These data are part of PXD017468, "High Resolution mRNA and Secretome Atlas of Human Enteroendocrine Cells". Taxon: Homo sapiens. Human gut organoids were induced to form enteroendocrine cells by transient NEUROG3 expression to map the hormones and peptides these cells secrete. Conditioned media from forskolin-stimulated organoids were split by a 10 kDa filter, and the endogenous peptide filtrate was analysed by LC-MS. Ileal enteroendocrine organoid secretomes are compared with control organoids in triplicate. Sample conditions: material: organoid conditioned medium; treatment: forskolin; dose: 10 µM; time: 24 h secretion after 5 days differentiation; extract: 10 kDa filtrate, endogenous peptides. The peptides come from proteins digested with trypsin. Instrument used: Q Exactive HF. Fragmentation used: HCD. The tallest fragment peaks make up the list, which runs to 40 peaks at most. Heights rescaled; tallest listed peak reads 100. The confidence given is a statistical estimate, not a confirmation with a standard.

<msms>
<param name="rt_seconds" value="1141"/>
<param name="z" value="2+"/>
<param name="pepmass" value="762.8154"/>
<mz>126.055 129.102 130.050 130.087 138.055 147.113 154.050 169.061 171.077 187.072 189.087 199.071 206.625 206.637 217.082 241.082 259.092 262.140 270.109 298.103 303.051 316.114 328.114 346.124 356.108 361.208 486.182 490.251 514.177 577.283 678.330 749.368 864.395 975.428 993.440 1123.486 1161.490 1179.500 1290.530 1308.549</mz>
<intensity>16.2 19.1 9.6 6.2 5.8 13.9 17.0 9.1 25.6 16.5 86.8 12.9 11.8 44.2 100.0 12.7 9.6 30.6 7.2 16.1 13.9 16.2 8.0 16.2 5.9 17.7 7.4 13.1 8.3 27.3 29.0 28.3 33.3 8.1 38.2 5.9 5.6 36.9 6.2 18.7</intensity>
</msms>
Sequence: SEEGEEDATSEVDK
Match probability: 99%
Chemical formula: C59H93N15O32 | Calculated mass: 1523.6111 Da | Precursor mass error: +3.4 ppm | Explained intensity: 79% | Bonds covered: 11 of 13 | Protein: Secretogranin-1 (CHGB, P05060) | Protein positions: 263-276 | Measured neutral mass: 1523.616 Da | Termini: one end was not made by the enzyme
Assigned peaks:
  217.082 b2
  189.087 a2
  993.440 y9
  1179.500 y11
  864.395 y8
  262.140 y2
  678.330 y6
  749.368 y7
  577.283 y5
  129.102 y1-H2O
  1308.549 y12
  361.208 y3
  187.072 EG internal
  316.114 EEG internal
  346.124 b3
  298.103 EEG-H2O internal
  147.113 y1
  490.251 y4
  199.071 b2-H2O
  241.082 EE-H2O internal
  259.092 EE internal
  169.061 EG-H2O internal
  514.177 b5-H2O
  975.428 y9-H2O
  328.114 b3-H2O
  1290.530 y12-H2O
  130.087 y1-NH3
  1161.490 y11-H2O